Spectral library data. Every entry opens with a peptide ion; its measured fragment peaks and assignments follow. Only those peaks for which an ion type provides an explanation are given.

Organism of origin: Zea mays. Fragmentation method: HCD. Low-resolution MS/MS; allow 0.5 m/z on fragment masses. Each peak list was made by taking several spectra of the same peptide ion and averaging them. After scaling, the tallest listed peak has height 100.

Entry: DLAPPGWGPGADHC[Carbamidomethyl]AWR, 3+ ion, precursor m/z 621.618
159.1	18	Imm-W
175.1	18	y1
201.2	71	a2
229.1	38	b2
300.3	8	b3
361.3	6	y2
365.3	13	y5++
369.3	9	a4 or b7++
432.4	11	y3
489.7	33	y13+++
522.2	100	y14+++
535.4	23	y9++
564.0	36	y10++
592.3	23	y4
593.4	6	y4 iso1
657.0	17	y11++
685.5	30	y12++
729.4	33	y5
730.5	11	y5 iso1
734.1	71	y13++
782.6	78	y14++
844.5	11	y6
915.5	5	y7
972.5	7	y8
1069.6	23	y9
1070.6	9	y9 iso1
1126.5	21	y10
1127.5	11	y10 iso1
Certainty: 0.99